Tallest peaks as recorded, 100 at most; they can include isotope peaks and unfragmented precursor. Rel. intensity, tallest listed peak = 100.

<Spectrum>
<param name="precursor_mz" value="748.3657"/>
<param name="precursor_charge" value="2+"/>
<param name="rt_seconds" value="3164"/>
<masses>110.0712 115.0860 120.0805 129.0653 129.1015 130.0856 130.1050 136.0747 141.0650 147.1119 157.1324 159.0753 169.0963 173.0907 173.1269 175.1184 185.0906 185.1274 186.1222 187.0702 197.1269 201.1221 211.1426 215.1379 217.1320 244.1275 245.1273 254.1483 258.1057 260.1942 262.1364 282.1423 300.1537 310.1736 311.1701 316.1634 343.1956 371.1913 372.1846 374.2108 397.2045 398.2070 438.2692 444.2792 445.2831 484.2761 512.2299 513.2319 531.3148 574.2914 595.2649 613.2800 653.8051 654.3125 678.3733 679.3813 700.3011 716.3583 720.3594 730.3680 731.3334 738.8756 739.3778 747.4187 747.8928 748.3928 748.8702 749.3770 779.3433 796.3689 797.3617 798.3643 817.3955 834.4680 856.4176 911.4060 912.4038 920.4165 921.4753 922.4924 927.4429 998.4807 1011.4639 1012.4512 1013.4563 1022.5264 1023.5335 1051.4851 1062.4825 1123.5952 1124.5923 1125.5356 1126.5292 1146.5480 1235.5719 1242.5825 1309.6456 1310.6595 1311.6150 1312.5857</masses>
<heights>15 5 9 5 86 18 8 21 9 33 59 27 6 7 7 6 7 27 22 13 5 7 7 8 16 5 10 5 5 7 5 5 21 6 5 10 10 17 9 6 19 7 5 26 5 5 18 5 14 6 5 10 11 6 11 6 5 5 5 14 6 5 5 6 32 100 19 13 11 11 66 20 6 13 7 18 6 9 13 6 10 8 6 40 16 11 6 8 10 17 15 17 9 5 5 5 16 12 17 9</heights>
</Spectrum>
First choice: ALN[+0.9840]AITNPSTN[+0.9840]SYK
Certainty: confident, 99%
Also possible: none
Calculated monoisotopic mass: 1494.7202 Da; Matched intensity: 43%; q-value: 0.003; Observed mass: 1494.717 Da; Order not fixed by the main ion series: A1-L2, P8-S9
Peaks accounted for:
  129.1015 y1-H2O+
  797.3617 y7+
  157.1324 a2+
  1012.4512 y9+
  147.1119 y1+
  185.1274 b2+
  300.1537 b3+
  136.0747 immonium Y
  798.3643 y7+ isotope
  397.2045 y3+
  512.2299 y4+
  130.0856 y1-NH3+
  911.4060 y8+
  371.1913 b4+
  1125.5356 y10+
  1013.4563 y9+ isotope
  779.3433 y7-H2O+
  343.1956 a4+
  613.2800 y5+
  1126.5292 y10+ isotope
  130.1050 y1-H2O+ isotope
  398.2070 y3+ isotope
  310.1736 y2+
  912.4038 y8+ isotope
  484.2761 b5+
  513.2319 y4+ isotope
  282.1423 b3-H2O+
  595.2649 y5-H2O+

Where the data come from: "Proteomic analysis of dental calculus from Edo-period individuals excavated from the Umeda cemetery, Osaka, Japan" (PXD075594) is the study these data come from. Recorded for this sample: organism: Homo sapiens; material: dental calculus (archaeological). The sample was digested using trypsin. Spectra were acquired by HCD fragmentation; the instrument was Q Exactive Plus.